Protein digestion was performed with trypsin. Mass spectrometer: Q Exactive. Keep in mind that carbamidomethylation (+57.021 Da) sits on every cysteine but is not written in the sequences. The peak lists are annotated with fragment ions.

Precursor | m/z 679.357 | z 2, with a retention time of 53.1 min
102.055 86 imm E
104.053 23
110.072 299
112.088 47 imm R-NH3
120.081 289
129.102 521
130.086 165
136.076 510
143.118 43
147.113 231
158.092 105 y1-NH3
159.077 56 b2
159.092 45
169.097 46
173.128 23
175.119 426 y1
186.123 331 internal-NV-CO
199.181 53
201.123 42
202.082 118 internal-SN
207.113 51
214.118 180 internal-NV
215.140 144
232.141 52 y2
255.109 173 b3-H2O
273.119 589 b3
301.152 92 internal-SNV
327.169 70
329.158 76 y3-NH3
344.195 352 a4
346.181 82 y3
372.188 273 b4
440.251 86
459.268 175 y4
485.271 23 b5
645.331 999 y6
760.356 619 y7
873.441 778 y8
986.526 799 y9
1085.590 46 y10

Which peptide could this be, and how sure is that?
ASNVLLDGELNGR
ID confidence: high
Alternatives: -

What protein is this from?
L-type lectin-domain containing receptor kinase IV.1 (LECRK41, O80939), residues 475 to 487; the same sequence is also encoded elsewhere (other genes: 1).

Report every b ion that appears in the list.
b2, b3, b4 and b5.

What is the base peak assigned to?
The peak at m/z 645.331 is y6: the last 6 residues (GELNGR), charge 1+.

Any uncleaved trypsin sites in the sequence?
Zero.